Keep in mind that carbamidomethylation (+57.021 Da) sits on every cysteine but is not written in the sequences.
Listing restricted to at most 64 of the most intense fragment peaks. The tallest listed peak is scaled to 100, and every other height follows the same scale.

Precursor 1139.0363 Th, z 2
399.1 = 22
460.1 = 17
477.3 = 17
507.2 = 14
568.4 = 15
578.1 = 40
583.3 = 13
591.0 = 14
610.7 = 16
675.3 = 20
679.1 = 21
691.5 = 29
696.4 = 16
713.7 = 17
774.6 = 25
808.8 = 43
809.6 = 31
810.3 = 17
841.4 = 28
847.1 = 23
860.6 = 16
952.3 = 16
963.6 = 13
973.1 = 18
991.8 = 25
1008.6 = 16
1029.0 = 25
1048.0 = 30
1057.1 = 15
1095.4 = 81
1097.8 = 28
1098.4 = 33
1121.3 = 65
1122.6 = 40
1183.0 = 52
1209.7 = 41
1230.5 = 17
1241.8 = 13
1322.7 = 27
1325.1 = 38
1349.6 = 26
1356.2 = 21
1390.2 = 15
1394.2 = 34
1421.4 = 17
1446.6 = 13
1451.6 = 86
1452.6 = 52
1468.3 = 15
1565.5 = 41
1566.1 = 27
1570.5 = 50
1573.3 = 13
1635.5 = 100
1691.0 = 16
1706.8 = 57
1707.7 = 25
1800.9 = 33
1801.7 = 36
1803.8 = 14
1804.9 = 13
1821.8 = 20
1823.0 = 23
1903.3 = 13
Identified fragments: {"y4": 477.3, "y5 +T": 578.1, "y6 +L": 691.5, "y8 +NM[Oxidation]": 952.3, "y9 +E[Methyl]": 1095.4, "y11 +NI": 1322.7, "y12 +E": 1451.6, "y14 +AI": 1635.5, "y15 +A": 1706.8, "y16 +D": 1821.8, "b16": 1800.9, "y4-17": 460.1, "y16-18": 1803.8, "b7-17": 696.4, "y12 isotope": 1452.6, "y15 isotope": 1707.7, "y16-18 isotope": 1804.9, "y16 isotope": 1823.0}
Proposed sequence: NNNIDAAIENIE[Methyl]NM[Oxidation]LTSENK - fairly high
PTMs: methylation on E12 and oxidation on M14
Intensity explained: 37%
Bond coverage: 10 of 19
Protein: Leucine-rich PPR motif-containing protein, mitochondrial (LRPPRC, P42704)
Residues: 1190-1209
Organism: Homo sapiens
Neutral mass: 2276.058 Da

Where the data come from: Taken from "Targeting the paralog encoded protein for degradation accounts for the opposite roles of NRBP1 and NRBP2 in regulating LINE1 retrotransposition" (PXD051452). The biological source of the sample is Homo sapiens. Sample conditions: strain: MCF-7; material: cells; extract: immunoprecipitate, in-gel trypsin digest. The enzyme used for digestion was trypsin. MS2 resolution: low (0.5 m/z tolerance).